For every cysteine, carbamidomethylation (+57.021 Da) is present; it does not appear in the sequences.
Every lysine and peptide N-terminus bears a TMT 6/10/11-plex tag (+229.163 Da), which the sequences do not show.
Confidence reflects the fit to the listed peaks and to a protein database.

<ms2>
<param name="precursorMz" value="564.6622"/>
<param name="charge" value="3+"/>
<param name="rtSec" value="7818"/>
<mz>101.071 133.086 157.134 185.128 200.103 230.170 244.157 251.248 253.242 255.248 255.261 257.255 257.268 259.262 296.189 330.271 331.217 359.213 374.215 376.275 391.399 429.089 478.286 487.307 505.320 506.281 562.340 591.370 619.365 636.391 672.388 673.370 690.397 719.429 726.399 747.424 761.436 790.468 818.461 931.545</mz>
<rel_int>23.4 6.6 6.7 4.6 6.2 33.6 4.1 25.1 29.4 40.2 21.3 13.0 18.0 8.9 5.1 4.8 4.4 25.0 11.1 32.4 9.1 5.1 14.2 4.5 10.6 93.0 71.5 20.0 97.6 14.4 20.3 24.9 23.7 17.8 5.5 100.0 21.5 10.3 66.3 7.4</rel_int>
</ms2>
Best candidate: EFIQALAQGEK
Confidence: 0.99
Alternative assignments: none
Mods: only the fixed ones
Monoisotopic mass: 1690.9660 Da
Bonds covered: 10 of 10
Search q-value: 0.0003
Species: Cyprinodon variegatus
Precursor neutral mass: 1690.965 Da
Residues the ladder does not order: none
Peak assignments: 376.275 (y1), 505.320 (y2), 562.340 (y3), 690.397 (y4), 761.436 (y5), 359.213 (b1), 506.281 (b2), 619.365 (b3), 747.424 (b4), 818.461 (b5), 931.545 (b6), 487.307 (y2-18), 244.157 (y2-18^2+), 672.388 (y4-18), 673.370 (y4-17), 331.217 (a1), 478.286 (a2), 591.370 (a3), 719.429 (a4), 790.468 (a5), 157.134 (internal AL-28), 185.128 (internal AL), 200.103 (internal QA), 101.071 (Q immonium), 230.170 (whole tag)

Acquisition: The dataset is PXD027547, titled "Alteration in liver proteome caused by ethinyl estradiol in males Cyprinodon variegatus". In terms of species, the sample is from Cyprinodon variegatus. Conditions of this sample: run type: fraction series; material: liver; sex: male; TMT mix: 5 ethinyl estradiol 100 ng/L pools and 5 solvent control (DMSO) pools; time: 7 days exposure. The proteins had been digested by trypsin. Run on LTQ Orbitrap Elite.